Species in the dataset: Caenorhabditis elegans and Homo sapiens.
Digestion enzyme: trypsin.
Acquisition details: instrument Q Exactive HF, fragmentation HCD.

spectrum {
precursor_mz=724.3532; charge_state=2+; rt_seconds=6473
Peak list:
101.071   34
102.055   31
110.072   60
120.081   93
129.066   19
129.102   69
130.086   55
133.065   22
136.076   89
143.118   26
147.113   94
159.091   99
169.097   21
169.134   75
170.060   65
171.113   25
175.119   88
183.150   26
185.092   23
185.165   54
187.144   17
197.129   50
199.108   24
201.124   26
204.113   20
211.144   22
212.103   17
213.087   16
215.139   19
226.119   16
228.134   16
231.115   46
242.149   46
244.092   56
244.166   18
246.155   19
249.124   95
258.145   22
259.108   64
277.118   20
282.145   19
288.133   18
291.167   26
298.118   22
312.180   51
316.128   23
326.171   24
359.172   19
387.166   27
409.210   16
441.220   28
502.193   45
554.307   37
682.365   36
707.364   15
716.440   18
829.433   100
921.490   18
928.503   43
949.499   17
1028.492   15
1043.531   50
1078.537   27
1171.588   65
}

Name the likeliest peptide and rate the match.
EFGADVFQLEHR [99%]

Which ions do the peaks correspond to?
101.071  Imm-Q
102.055  a1
110.072  Imm-H
120.081  Imm-F
175.119  y1
244.092  int GAD
249.124  a2
259.108  b2-H2O
277.118  b2
312.180  y2
316.128  b3-H2O
387.166  b4-H2O
441.220  y3
502.193  b5-H2O
554.307  y4
682.365  y5
829.433  y6
928.503  y7
1043.531  y8
1171.588  y10